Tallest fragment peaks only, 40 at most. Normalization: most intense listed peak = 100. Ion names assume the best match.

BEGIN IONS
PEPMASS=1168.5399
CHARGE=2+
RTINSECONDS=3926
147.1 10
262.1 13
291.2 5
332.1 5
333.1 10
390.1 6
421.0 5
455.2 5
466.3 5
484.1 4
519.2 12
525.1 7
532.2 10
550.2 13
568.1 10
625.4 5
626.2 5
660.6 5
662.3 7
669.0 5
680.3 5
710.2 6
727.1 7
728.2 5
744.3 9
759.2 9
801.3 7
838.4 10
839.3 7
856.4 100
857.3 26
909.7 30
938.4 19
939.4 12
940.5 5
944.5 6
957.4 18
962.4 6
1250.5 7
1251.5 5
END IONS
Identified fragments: y1+ (147.1), y3+ (332.1), y6+ (662.3), y7+ (759.2), y8+ (856.4), y9+ (957.4), y12+ (1250.5), y19++ (909.7), b2+ (262.1), b3+ (333.1), b4+ (390.1), b5+ (519.2), b8+ (744.3), b9+ (801.3), y8-H2O+ (838.4), b8-NH3+ (727.1), y8+ isotope (857.3), y12+ isotope (1251.5)
Ranked matches: {"NM[Oxidation]AGEPGAGPSTPPVTPPSQDGQK": 0.99}
Mods: oxidation on M2
Formula: C97H154N28O37S
Calculated monoisotopic mass: 2335.0750 Da
Error: -4.2 ppm
Share of listed intensity explained: 66%
Backbone bonds with an ion: 13 of 23
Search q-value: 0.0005
Order not fixed by the main ion series: N1-M2, P6-A8, P10-T12, P13-V15, S19-D21, G22-Q23

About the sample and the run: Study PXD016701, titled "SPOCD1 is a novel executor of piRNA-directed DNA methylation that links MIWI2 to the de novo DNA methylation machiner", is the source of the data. The analysed material came from Mus musculus. The study asks how the piRNA-guided protein MIWI2 directs de novo DNA methylation of young transposable elements in male foetal germ cells. Anti-HA affinity purifications from foetal testes of mice carrying HA-tagged SPOCD1 were compared with the same purification from wild-type testes to find SPOCD1-associated proteins, with lysates treated with benzonase. Sample conditions: material: foetal testis; time: embryonic day 16.5; genotype: Spocd1 HA-tagged (Spocd1HA/+); treatment: benzonase; extract: anti-HA immunoprecipitation. The digesting enzyme was trypsin. The mass spectrometer used was Orbitrap Fusion Lumos, with HCD as the fragmentation method. The fragment scans are low resolution (about ±0.5 m/z).